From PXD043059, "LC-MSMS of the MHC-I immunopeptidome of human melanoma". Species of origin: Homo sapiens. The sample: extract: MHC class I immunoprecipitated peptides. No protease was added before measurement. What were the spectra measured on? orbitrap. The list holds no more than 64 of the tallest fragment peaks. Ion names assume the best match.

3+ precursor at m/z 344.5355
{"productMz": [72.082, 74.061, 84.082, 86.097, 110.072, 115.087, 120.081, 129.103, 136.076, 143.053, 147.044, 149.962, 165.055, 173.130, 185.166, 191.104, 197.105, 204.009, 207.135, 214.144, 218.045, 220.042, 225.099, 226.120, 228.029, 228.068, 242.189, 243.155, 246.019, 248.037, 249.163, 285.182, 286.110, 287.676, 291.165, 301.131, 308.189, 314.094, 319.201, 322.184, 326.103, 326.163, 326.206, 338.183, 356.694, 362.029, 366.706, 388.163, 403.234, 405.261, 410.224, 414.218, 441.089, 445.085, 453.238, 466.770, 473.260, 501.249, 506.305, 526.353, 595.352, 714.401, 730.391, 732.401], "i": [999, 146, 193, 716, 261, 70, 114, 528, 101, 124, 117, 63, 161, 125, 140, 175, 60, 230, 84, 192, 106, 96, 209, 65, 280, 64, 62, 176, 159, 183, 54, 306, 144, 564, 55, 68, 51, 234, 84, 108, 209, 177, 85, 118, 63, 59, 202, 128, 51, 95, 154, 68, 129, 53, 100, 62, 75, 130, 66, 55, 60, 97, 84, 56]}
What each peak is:
ion	m/z
y(2)	191.104
y(3)	319.201
y(5)	595.352
y(6)	732.401
y(6) 2+	366.706
y(7) 2+	410.224
y(8) 2+	466.770
y(6)-H2O	714.401
a(2)	185.166
int LSH	338.183
int SHY	388.163
int HYI	414.218
int LSHY	501.249
immonium V	72.082
immonium T	74.061
immonium K-NH3	84.082
immonium L/I	86.097
immonium H	110.072
immonium Y	136.076
Putative peptide: VLSHYIKTA, probability 0.99
Calculated mass: 1030.5811 Da | Intensity explained: 39% | Cleavages seen: 6 of 8 | Measured neutral mass: 1030.585 Da | Order not shown by the fragments: Y5-I6, T8-A9